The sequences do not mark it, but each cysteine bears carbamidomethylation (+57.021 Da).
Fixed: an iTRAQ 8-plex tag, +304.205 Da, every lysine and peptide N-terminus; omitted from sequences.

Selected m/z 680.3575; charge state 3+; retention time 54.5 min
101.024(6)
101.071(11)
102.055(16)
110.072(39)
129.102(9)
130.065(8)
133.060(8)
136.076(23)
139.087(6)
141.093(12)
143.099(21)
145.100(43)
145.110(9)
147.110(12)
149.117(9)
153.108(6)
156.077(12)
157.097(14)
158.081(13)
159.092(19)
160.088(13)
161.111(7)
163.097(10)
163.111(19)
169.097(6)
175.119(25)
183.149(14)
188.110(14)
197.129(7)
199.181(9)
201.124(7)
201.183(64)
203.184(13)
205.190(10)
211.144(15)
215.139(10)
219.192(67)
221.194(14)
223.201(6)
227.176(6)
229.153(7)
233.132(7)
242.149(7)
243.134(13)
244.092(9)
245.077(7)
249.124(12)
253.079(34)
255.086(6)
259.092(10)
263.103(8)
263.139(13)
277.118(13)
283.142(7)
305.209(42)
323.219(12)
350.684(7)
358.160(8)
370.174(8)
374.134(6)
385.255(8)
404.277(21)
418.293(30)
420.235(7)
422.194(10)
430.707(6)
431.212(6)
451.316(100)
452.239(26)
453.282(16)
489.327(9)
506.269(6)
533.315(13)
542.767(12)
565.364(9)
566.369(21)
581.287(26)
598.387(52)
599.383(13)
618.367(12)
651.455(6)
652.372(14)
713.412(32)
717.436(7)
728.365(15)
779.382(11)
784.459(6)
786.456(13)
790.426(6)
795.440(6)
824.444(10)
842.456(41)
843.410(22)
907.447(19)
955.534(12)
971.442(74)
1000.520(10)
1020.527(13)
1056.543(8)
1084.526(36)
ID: M[Oxidation]EFDQLIEDFK
Confidence in the match: very strong, 99%
Chemical formula: C78[13C]14H143N19[15N]2O28S
Share of listed intensity explained: 29%
Backbone bonds with an ion: 8 of 10
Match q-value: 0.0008
Neutral mass: 2038.051 Da
Labelled peaks: 101.071 is imm(Q), 102.055 is imm(E), 358.160 is internal IED, 451.316 is y1, 581.287 is b2, 598.387 is y2, 713.412 is y3, 728.365 is b3, 779.382 is b4-CH4SO, 824.444 is y4-H2O, 842.456 is y4, 907.447 is b5-CH4SO, 955.534 is y5, 971.442 is b5, 1020.527 is b6-CH4SO, 1084.526 is b6

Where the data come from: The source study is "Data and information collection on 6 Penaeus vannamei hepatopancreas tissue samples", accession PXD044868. The sample is from Penaeus vannamei. The sample: material: hepatopancreas; treatment: white spot syndrome virus infection; time: 12 h post infection. Peptides were generated by digestion with trypsin. Measured on Q Exactive HF.